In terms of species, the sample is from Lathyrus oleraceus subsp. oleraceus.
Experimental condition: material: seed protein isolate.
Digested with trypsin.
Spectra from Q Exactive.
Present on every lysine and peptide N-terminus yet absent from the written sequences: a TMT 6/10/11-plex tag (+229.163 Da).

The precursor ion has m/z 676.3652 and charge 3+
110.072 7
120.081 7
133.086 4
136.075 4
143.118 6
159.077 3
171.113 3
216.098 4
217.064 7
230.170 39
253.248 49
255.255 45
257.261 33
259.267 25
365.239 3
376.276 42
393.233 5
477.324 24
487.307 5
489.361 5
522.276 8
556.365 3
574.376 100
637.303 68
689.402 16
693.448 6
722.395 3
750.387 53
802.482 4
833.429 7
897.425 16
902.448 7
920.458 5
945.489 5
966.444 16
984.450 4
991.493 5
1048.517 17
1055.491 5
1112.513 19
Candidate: YEDLM[+15.9949]SAGIIDPTK, probability 99%
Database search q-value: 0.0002; Protein match: RuBisCO large subunit-binding protein subunit beta, chloroplastic (KIW84_060500, A0A9D4W1M3); Protein positions: 534-547; Order taken from the database: none
Peaks accounted for: 136.075 imm Y | 143.118 int GI-28 | 159.077 int SA | 171.113 int GI | 216.098 int SAG | 230.170 whole tag | 365.239 a1 | 376.276 y1 | 393.233 b1 | 477.324 y2 | 522.276 b2 | 556.365 y3-18 | 574.376 y3 | 637.303 b3 | 689.402 y4 | 722.395 a4 | 750.387 b4 | 802.482 y5 | 833.429 b5-64 | 897.425 b5 | 920.458 b6-64 | 966.444 b6-18 | 984.450 b6 | 991.493 b7-64 | 1048.517 b8-64 | 1055.491 b7 | 1112.513 b8